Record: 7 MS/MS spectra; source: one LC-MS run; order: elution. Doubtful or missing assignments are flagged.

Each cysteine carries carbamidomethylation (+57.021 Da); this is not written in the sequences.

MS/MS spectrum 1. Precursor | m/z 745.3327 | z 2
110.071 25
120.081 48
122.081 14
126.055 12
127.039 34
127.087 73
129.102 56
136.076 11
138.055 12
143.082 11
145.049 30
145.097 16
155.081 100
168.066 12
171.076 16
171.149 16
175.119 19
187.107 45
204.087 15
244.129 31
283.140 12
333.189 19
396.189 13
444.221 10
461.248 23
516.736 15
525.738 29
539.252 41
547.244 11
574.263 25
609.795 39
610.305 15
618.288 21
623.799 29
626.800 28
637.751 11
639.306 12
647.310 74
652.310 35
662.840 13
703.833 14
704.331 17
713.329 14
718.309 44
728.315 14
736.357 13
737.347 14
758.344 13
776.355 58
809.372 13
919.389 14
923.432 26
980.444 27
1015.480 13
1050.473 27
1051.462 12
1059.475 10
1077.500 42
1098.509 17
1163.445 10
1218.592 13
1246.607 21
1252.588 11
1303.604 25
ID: unassigned
Measured neutral mass: 1488.651 Da

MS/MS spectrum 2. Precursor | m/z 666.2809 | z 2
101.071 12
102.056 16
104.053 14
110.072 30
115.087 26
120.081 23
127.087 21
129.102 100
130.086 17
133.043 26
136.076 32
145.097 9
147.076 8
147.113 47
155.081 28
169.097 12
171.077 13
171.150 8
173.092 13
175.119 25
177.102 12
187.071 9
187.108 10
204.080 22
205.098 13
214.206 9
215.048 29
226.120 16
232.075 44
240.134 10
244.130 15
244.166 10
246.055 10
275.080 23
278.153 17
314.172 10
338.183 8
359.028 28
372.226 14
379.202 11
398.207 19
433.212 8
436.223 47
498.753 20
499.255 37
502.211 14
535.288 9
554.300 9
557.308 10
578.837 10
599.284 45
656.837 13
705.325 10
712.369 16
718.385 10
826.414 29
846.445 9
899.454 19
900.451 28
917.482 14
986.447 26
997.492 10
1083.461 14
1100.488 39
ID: ACNCNLYGTMK [0.99]
Modified residues: only the fixed ones
Precursor mass error: +0.3 ppm
Measured neutral mass: 1330.547 Da
Marked peaks: immonium M (104.053), y(1)-H2O (129.102), y(1)-NH3 (130.086), immonium C(cam) (133.043), immonium Y (136.076), y(1) (147.113), a(2) (204.080), b(2) (232.075), y(2) (278.153), y(3) (379.202), y(4) (436.223), int NCNL (502.211), y(5) (599.284), y(6) (712.369), y(7) (826.414), y(8) (986.447), y(9)-NH3 (1083.461), y(9) (1100.488)

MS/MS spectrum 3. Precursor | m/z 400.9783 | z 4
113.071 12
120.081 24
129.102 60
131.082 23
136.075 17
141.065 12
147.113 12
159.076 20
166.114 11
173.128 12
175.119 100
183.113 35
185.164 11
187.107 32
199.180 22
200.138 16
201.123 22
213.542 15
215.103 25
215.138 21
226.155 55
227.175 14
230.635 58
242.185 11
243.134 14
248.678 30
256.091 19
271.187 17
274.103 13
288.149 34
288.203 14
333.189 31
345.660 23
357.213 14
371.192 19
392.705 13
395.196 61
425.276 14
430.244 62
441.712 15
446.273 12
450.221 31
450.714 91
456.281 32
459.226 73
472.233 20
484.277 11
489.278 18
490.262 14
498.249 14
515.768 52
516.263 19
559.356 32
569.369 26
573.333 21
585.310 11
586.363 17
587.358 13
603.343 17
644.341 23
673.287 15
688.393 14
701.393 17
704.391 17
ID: LTVTEDLKNVFPPK [0.90]
Modified residues: none
Precursor mass error: -1.9 ppm
Measured neutral mass: 1599.884 Da
Marked peaks: immonium F (120.081), y(1)-H2O (129.102), y(1) (147.113), b(2) (215.138), y(2)-H2O (226.155), y(10)-NH3^2 (585.310), y(5) (587.358), y(11)^2 (644.341), y(6) (701.393)

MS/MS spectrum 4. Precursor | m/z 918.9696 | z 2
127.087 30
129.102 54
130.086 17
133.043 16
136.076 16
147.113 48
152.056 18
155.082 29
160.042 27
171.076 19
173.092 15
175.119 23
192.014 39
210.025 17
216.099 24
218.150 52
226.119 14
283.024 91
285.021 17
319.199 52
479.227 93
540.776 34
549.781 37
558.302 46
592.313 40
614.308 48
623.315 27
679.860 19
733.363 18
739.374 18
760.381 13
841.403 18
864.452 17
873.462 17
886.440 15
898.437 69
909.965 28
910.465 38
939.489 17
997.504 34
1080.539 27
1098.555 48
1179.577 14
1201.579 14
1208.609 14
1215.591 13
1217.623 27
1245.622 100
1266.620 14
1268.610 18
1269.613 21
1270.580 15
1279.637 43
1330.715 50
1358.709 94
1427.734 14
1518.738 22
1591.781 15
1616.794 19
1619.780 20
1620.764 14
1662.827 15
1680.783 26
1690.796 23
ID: SQSVRPGADVTFICTAK [0.99]
Modified residues: only the fixed ones
Precursor mass error: +2.5 ppm
Measured neutral mass: 1835.925 Da
Marked peaks: int PG-CO (127.087), y(1)-H2O (129.102), y(1)-NH3 (130.086), immonium C(cam) (133.043), y(1) (147.113), int PG (155.082), int TA (173.092), b(2) (216.099), y(2) (218.150), int PGA (226.119), y(3) (319.199), y(4) (479.227), b(11)-H2O^2 (540.776), b(11)^2 (549.781), b(5) (558.302), y(5) (592.313), b(12)-H2O^2 (614.308), b(12)^2 (623.315), b(13)^2 (679.860), y(6) (739.374), b(9) (898.437), p-H2O^2 (909.965), p-NH3^2 (910.465), y(8) (939.489), b(10) (997.504), b(11)-H2O (1080.539), b(11) (1098.555), a(12) (1217.623), b(12) (1245.622), y(12) (1279.637), a(13) (1330.715), b(13) (1358.709), b(14) (1518.738), a(15) (1591.781), b(15) (1619.780)

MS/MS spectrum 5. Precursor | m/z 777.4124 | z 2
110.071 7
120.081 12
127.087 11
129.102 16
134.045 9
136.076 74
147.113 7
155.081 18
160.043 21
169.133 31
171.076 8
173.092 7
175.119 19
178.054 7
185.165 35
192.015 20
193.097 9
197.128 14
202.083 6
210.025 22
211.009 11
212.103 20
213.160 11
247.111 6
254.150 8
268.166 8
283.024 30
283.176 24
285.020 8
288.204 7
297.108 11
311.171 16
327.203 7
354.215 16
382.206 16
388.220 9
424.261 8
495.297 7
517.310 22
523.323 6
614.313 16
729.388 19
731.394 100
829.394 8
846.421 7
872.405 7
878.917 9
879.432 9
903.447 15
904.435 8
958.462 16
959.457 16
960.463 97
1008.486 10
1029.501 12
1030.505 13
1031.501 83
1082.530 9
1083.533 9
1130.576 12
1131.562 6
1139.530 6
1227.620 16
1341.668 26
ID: none found
Measured neutral mass: 1552.810 Da

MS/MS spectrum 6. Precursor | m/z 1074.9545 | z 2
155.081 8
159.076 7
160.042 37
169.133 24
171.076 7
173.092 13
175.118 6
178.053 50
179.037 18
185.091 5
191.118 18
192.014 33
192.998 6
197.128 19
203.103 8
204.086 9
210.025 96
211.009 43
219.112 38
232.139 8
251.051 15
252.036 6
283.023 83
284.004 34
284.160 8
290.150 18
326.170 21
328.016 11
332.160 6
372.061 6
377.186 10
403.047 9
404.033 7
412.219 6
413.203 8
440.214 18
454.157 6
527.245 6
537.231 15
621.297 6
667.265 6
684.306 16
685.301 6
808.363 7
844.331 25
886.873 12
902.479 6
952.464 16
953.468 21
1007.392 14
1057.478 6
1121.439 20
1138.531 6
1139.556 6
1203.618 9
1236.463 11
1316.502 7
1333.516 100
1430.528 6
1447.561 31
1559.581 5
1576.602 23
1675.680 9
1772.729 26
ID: AFASPVENPDNYCFCTEK [0.99]
Modified residues: only the fixed ones
Precursor mass error: +0.7 ppm
Measured neutral mass: 2147.894 Da
Marked peaks: a(2) (191.118), b(2) (219.112), int SPV (284.160), b(3) (290.150), int PVE (326.170), b(4) (377.186), int SPVE (413.203), int PVEN (440.214), y(4) (537.231), y(10)^2 (667.265), y(5) (684.306), y(6) (844.331), y(14)^2 (886.873), y(7) (1007.392), y(8) (1121.439), y(9) (1236.463), y(10)-NH3 (1316.502), y(10) (1333.516), y(11)-NH3 (1430.528), y(11) (1447.561), y(12)-NH3 (1559.581), y(12) (1576.602), y(13) (1675.680), b(15) (1772.729)

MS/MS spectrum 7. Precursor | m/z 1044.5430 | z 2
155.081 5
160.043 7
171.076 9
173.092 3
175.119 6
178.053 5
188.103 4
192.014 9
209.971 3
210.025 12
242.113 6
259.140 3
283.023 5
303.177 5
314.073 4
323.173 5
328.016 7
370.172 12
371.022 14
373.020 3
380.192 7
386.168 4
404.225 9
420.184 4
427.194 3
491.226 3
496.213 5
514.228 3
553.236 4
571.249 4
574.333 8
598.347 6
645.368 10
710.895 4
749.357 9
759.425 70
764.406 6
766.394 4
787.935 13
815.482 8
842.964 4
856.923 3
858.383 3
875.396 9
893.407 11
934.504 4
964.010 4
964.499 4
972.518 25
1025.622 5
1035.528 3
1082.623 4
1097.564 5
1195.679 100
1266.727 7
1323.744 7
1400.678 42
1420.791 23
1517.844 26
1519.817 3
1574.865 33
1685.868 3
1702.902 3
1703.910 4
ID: unassigned
Measured neutral mass: 2087.071 Da

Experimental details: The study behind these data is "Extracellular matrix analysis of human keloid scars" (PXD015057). The sample analysed here came from Homo sapiens. The sample: material: dermis (de-epithelialized skin); extract: 0.5 M sodium chloride (loosely bound ECM fraction). For digestion, trypsin was used. Spectra were acquired on Q Exactive.